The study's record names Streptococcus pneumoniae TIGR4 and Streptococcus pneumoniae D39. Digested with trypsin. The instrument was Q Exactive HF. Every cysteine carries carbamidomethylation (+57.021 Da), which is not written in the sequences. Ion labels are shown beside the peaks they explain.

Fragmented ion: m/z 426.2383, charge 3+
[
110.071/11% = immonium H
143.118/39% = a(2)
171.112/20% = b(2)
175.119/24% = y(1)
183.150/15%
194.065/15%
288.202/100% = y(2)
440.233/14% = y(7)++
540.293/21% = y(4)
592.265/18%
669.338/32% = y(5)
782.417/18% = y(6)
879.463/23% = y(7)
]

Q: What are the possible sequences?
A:
1. LGINPLEHDIR (very strong)

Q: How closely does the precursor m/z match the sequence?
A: The m/z should be 426.2385 in theory, so the error is -0.4 ppm.

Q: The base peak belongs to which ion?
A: m/z: 288.202 | Ion: y(2) | Description: the last 2 residues (IR), charge 1+

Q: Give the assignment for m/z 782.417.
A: m/z 782.417 corresponds to y(6), i.e. the last 6 residues (LEHDIR), charge 1+.

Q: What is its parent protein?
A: Glycine--tRNA ligase alpha subunit (glyQ, Q04JM7, Streptococcus pneumoniae), residues 103 to 113.